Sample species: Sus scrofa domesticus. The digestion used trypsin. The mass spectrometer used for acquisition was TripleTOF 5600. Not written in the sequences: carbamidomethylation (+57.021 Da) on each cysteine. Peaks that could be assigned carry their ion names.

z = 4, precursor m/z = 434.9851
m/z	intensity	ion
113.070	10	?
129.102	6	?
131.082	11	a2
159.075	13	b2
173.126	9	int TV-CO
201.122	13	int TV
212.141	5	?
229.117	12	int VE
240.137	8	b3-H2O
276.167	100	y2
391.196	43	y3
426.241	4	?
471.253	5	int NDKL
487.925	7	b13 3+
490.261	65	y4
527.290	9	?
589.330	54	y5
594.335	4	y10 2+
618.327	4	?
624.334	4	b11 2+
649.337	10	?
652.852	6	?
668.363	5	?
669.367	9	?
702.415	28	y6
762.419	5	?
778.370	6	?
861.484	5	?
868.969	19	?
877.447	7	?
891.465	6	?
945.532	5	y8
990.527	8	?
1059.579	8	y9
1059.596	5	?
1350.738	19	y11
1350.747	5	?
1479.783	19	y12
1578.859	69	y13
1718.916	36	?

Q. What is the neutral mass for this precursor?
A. Take the m/z, subtract 1.00728, multiply what remains by 4, and you get 1735.911 Da.

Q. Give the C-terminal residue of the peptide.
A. R, arginine.

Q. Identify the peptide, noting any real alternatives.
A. GTVEYKNDKLVVDTR
ID confidence: 0.99